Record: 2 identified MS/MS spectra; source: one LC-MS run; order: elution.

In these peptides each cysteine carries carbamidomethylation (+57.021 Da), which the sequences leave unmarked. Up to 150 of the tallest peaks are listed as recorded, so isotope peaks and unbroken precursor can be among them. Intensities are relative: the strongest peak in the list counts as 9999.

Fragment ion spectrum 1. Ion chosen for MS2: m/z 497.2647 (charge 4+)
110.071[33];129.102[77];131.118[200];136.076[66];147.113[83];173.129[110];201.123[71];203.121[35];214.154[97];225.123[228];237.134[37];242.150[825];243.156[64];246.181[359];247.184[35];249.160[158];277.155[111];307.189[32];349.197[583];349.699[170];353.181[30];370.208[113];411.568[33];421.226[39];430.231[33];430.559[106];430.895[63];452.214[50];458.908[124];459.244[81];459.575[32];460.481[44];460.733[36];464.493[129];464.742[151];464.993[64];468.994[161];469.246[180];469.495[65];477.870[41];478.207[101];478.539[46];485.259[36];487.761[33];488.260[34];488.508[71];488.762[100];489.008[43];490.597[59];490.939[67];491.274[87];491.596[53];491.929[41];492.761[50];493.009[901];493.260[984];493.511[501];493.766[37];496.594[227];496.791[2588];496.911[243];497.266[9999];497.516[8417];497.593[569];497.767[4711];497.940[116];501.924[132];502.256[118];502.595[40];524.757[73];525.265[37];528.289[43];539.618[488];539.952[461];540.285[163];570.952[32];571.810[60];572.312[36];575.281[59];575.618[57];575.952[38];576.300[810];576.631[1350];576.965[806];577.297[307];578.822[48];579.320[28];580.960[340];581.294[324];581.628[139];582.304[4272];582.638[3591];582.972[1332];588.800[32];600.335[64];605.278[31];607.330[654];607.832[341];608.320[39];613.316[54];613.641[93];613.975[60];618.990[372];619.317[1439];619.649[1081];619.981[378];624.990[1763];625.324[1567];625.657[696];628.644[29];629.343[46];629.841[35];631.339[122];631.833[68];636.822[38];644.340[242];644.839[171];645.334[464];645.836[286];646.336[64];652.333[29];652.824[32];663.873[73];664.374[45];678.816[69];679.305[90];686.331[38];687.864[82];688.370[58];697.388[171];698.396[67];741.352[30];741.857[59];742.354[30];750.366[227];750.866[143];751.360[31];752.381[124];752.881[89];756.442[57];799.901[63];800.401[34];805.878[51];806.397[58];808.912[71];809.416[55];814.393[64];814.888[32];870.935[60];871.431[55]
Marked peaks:
110.071,immonium H
129.102,y1-H2O
147.113,y1
214.154,a2
225.123,b2-NH3
242.150,b2
243.156,b2 isotope
246.181,y2
247.184,y2 isotope
349.197,y6++
349.699,y6++ isotope
353.181,b3-NH3
370.208,b3
430.559,b11+++
430.895,b11+++ isotope
452.214,internal PPQE
458.908,y12+++
459.244,y12+++ isotope
459.575,y12+++ 2nd isotope
468.994,y16++++
469.246,y16++++ isotope
469.495,y16++++ 2nd isotope
492.761,p-H2O++++
493.009,p-NH3++++
493.260,p-NH3++++ isotope
493.511,p-NH3++++ 2nd isotope
493.766,p-NH3++++ 3rd isotope
497.266,p++++
497.516,p++++ isotope
497.767,p++++ 2nd isotope
501.924,y13+++
502.256,y13+++ isotope
502.595,y13+++ 2nd isotope
539.618,y14+++
539.952,y14+++ isotope
540.285,y14+++ 2nd isotope
580.960,b15+++
581.294,b15+++ isotope
581.628,b15+++ 2nd isotope
582.304,y15+++
582.638,y15+++ isotope
582.972,y15+++ 2nd isotope
600.335,y5
624.990,y16+++
625.324,y16+++ isotope
625.657,y16+++ 2nd isotope
636.822,b11-NH3++
645.334,b11++
645.836,b11++ isotope
646.336,b11++ 2nd isotope
687.864,y12++
688.370,y12++ isotope
697.388,y6
698.396,y6 isotope
752.381,y13++
752.881,y13++ isotope
870.935,b15++
871.431,b15++ isotope
Best candidate: IQQLEAERSPHPPQEVK (0.99)
Precursor error: -1.7 ppm | Matched intensity: 74% | Cleavages seen: 9 of 16

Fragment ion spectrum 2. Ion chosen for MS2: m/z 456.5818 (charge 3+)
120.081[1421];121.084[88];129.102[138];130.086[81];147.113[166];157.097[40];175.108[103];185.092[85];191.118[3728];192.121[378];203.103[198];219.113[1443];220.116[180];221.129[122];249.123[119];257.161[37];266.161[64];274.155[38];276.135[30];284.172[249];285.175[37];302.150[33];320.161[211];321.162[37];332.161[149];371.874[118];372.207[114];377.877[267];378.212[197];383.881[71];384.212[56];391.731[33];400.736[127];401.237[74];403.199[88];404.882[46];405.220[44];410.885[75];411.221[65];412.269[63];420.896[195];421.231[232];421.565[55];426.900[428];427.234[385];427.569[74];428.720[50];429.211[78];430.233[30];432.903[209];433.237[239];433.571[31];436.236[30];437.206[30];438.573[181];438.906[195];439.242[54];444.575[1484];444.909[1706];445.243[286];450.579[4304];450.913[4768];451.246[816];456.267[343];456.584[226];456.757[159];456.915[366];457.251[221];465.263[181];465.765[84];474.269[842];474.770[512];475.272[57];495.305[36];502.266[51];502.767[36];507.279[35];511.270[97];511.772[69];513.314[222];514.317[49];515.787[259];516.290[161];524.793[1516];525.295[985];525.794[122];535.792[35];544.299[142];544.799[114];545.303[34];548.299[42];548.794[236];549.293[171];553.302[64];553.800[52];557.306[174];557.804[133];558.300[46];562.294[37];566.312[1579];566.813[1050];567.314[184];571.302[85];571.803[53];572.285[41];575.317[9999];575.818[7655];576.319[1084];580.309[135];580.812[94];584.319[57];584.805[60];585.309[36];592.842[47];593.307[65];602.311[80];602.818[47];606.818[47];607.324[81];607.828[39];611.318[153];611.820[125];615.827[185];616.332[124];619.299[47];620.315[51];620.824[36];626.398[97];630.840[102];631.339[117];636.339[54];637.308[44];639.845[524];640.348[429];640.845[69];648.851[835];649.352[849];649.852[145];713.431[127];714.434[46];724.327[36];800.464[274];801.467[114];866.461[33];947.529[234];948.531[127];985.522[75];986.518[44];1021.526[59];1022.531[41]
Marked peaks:
120.081,immonium F
121.084,immonium F isotope
129.102,y1-H2O
130.086,y1-NH3
147.113,y1
175.108,internal TT-CO
185.092,internal TT-H2O
191.118,a2
192.121,a2 isotope
203.103,internal TT
219.113,b2
220.116,b2 isotope
221.129,internal FT-CO
249.123,internal FT
257.161,y4++
266.161,y2-H2O
284.172,y2
285.175,y2 isotope
302.150,b3-H2O
320.161,b3
321.162,b3 isotope
383.881,y10+++
384.212,y10+++ isotope
391.731,y7-H2O++
400.736,y7++
401.237,y7++ isotope
403.199,b4-H2O
412.269,y3
432.903,y11+++
433.237,y11+++ isotope
433.571,y11+++ 2nd isotope
437.206,internal TTFS
450.579,p-H2O+++
450.913,p-H2O+++ isotope
451.246,p-H2O+++ 2nd isotope
456.584,p+++
456.915,p+++ isotope
457.251,p+++ 2nd isotope
465.263,y8-H2O++
465.765,y8-H2O++ isotope
474.269,y8++
474.770,y8++ isotope
475.272,y8++ 2nd isotope
495.305,y4-H2O
513.314,y4
514.317,y4 isotope
515.787,y9-H2O++
516.290,y9-H2O++ isotope
524.793,y9++
525.295,y9++ isotope
525.794,y9++ 2nd isotope
566.312,y10-H2O++
566.813,y10-H2O++ isotope
567.314,y10-H2O++ 2nd isotope
575.317,y10++
575.818,y10++ isotope
576.319,y10++ 2nd isotope
602.311,b11-H2O++
611.318,b11++
611.820,b11++ isotope
626.398,y5
639.845,y11-H2O++
640.348,y11-H2O++ isotope
640.845,y11-H2O++ 2nd isotope
648.851,y11++
649.352,y11++ isotope
649.852,y11++ 2nd isotope
713.431,y6
714.434,y6 isotope
724.327,b7-H2O
800.464,y7
801.467,y7 isotope
947.529,y8
948.531,y8 isotope
Best candidate: AFTTFSSLTKHK (0.99)
Precursor error: -0.7 ppm | Matched intensity: 83% | Cleavages seen: 11 of 11

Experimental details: Sample conditions: run type: standard. How were the ions fragmented? By HCD. Source: synthetic peptides.